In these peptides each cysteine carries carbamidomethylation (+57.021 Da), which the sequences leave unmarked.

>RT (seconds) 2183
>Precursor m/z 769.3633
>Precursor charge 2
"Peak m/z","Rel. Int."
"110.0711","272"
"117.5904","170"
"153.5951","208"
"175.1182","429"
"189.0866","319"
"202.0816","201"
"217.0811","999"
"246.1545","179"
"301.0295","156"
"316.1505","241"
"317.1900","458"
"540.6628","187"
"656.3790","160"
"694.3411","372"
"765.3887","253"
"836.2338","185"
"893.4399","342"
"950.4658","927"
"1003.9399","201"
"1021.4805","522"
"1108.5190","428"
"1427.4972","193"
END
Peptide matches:
#1 SEVNSAGGAAYVDAAR	99%
Molecular formula: C63H100N20O25
Calculated monoisotopic mass: 1536.7168 Da
Error: -3.1 ppm
Explained intensity: 77%
Backbone bonds with an ion: 11 of 15
Source protein: Glutamyl-tRNA reductase (hemA, A0A0K2GC53)
Residues: 400-415
Protein's organism: Nitrospira moscoviensis
Observed mass: 1536.712 Da
Marked peaks: 175.1182 y1+ | 246.1545 y2+ | 317.1900 y3+ | 694.3411 y6+ | 765.3887 y7+ | 893.4399 y9+ | 950.4658 y10+ | 1021.4805 y11+ | 1108.5190 y12+ | 217.0811 b2+ | 316.1505 b3+ | 189.0866 a2+ | 202.0816 NS internal

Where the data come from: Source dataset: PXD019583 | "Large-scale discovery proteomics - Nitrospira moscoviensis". Species of origin: Nitrospira moscoviensis. Sample conditions: run type: fraction series; strain: M-1; genome: NZ_CP011801.1; material: cells; medium: NOB mineral salts medium with nitrite; setting: membrane bioreactor, steady state; extract: soluble protein fraction, high pH reversed-phase fractionated; fraction: high pH fraction 8. The digestion used trypsin. Spectra were acquired on Q Exactive.